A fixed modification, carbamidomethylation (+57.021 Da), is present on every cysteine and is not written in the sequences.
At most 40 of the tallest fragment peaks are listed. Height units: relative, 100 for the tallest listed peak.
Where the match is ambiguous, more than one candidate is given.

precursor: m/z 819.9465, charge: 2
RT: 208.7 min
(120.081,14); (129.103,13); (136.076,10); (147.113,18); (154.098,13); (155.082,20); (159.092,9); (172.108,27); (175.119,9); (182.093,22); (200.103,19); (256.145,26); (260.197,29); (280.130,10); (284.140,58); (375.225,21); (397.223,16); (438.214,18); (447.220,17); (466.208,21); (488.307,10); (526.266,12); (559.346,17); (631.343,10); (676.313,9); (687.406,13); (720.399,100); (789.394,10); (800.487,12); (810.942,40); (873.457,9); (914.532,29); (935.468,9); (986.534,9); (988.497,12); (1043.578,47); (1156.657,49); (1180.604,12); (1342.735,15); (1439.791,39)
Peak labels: 147.113 (y1), 260.197 (y2), 375.225 (y3), 488.307 (y4), 559.346 (y5), 687.406 (y6), 800.487 (y7), 914.532 (y8), 1043.578 (y9), 1156.657 (y10), 1342.735 (y11), 1439.791 (y12), 720.399 (y12²⁺), 200.103 (b2), 129.103 (y1-H2O), 182.093 (b2-H2O), 280.130 (b3-NH3), 466.208 (b4-NH3), 935.468 (b8-NH3), 172.108 (a2), 810.942 (prec-H2O²⁺), 256.145 (PW-CO internal), 284.140 (PW internal), 397.223 (PWL internal), 526.266 (PWLE internal), 159.092 (Imm-W)
Potential peptides:
#1 QAPWLENLQALDLK: 99%
Chemical formula: C75H119N19O22; Monoisotopic mass: 1637.8777 Da; Mass error: +0.5 ppm; Bonds covered: 12 of 13; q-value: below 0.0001; Observed mass: 1637.878 Da

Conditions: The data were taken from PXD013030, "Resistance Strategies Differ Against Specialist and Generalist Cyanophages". Experimental condition: organism: Synechococcus; treatment: cyanophage infection. The sample was digested using trypsin. MS instrument: Q Exactive | fragmentation: HCD.